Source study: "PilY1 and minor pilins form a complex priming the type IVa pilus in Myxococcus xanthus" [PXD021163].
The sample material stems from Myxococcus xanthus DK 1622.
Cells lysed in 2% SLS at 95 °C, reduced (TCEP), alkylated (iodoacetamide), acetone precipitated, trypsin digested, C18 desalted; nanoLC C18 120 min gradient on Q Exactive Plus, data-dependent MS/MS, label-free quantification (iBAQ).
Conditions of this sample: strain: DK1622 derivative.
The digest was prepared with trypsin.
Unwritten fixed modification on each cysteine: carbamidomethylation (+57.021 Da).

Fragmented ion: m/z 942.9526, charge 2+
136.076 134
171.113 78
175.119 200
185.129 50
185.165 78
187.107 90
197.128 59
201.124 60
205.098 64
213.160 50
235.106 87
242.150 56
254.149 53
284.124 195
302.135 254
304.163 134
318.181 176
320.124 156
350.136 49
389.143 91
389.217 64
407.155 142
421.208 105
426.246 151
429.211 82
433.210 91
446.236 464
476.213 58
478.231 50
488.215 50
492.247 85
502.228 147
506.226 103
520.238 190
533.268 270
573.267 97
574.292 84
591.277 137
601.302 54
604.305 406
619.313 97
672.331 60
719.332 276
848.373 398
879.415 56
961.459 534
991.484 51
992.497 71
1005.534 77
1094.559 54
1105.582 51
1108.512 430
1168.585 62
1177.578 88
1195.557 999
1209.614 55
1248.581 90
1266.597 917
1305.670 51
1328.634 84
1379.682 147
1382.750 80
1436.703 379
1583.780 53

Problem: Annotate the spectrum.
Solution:
int. GL	171.113
y1	175.119
int. LA	185.129
b2	187.107
int. FG	205.098
int. SF	235.106
int. GLA	242.150
b3-H2O	284.124
b3	302.135
int. FGL	318.181
int. DFG	320.124
int. SDF	350.136
int. FGLA	389.217
int. SDFG	407.155
y4-NH3	429.211
int. DFGL	433.210
y4	446.236
a5	478.231
b5-H2O	488.215
b5	506.226
y5	533.268
b6-H2O	601.302
y6	604.305
b6	619.313
b7-H2O	672.331
y7	719.332
y8	848.373
y9	961.459
y11	1195.557
y12-H2O	1248.581
y12	1266.597
y13	1379.682
y14	1436.703
y15	1583.780

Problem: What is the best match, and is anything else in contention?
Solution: VSDFGLASFLEDASPSSR (99%)

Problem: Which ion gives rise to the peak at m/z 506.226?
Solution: Identity of m/z 506.226: b5 - the first 5 residues (VSDFG), charge 1+.

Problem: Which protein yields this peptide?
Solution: Serine/threonine protein kinase (MXAN_1163, Q1DD50), residues 161 to 178.

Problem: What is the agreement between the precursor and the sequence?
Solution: +0.3 ppm, based on a calculated m/z of 942.9523.

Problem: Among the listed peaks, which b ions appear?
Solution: b2, b3, b5 and b6.